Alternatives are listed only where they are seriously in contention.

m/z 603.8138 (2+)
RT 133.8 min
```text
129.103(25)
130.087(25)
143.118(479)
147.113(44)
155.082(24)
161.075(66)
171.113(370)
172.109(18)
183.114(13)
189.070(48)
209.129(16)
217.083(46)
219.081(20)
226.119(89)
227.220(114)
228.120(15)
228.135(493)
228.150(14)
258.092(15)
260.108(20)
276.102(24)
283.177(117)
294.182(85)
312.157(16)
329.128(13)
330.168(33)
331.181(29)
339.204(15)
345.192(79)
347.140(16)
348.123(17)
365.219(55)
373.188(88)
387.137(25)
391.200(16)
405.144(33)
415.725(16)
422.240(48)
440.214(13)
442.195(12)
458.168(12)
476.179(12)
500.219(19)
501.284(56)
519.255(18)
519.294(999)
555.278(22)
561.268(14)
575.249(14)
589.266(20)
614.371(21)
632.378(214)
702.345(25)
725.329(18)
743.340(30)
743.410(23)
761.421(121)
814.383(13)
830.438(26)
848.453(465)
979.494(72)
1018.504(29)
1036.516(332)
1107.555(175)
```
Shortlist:
1. VAGMSELPGAFK, confident, 99%
Theoretical neutral mass: 1205.6114 Da
Precursor mass error: +1.3 ppm
Explained intensity: 86%
Bonds covered: 11 of 11
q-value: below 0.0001
Organism: Danio rerio
Observed mass: 1205.613 Da
Stretches of unproven order: none
Ion assignments: y5 519.294, b3 228.135, a2 143.118, y8 848.453, b2 171.113, y10 1036.516, y6 632.378, y11 1107.555, y7 761.421, PGA internal 226.119, PGAF internal 373.188, y2 294.182, y9 979.494, GM-CO internal 161.075, y3 365.219, GM internal 189.070, y4 422.240, SE internal 217.083, y1 147.113, SEL internal 330.168, GMSE internal 405.144, y10-H2O 1018.504, y8-H2O 830.438, y1-H2O 129.103, y1-NH3 130.087, PG internal 155.082, GMS internal 276.102, y7-H2O 743.410, MS internal 219.081, AGM internal 260.108, MSE internal 348.123, SEL-H2O internal 312.157, y8-H2O++ 415.725, AGMS internal 347.140, GMS-H2O internal 258.092, LPGA internal 339.204, b6 575.249

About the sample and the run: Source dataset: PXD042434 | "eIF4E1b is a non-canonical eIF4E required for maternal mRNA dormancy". Origin (species): Danio rerio. The proteins underwent trypsin digestion. Peptide fragmentation: HCD.